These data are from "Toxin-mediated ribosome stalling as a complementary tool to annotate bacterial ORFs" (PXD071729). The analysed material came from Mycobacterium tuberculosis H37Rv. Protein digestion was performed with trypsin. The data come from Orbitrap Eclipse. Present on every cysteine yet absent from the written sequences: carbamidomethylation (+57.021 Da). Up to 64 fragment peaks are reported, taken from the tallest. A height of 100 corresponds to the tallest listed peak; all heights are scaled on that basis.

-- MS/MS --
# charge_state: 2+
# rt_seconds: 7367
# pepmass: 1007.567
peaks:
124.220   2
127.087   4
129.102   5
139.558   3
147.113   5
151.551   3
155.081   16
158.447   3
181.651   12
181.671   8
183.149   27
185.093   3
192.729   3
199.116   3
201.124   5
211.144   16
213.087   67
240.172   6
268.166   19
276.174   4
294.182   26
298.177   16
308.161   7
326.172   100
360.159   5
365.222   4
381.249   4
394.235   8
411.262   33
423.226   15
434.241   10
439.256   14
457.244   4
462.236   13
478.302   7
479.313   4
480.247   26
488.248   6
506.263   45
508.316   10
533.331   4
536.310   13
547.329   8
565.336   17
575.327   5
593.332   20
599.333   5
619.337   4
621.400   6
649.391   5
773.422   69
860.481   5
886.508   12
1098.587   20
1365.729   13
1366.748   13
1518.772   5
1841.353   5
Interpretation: LPDIPIPGLPDIPGLPDFK (confidence 0.99)
PTMs: none; Elemental formula: C97H152N20O26; Monoisotopic mass: 2013.1187 Da; From protein: ESX-1 secretion-associated protein EspE (espE, P9WJD3); Position in protein: 202-220; Measured neutral mass: 2013.119 Da
Peak identities:
m/z 127.087: internal PG-CO
m/z 129.102: y1-H2O+
m/z 147.113: y1+
m/z 155.081: internal PG
m/z 183.149: a2+
m/z 185.093: internal PD-CO
m/z 211.144: b2+
m/z 213.087: internal PD
m/z 268.166: internal IPG
m/z 294.182: y2+
m/z 298.177: a3+
m/z 308.161: b3-H2O+
m/z 326.172: b3+
m/z 360.159: internal PDF
m/z 365.222: internal PIPG
m/z 381.249: internal IPGL
m/z 411.262: a4+
m/z 423.226: internal PDIP
m/z 439.256: b4+
m/z 478.302: internal PIPGL
m/z 480.247: internal PGLPD
m/z 488.248: y4-H2O+
m/z 506.263: y4+
m/z 508.316: a5+
m/z 536.310: b5+
m/z 593.332: internal PGLPDI
m/z 621.400: a6+
m/z 649.391: b6+
m/z 773.422: y7+
m/z 886.508: y8+
m/z 1098.587: y10+
m/z 1365.729: y13+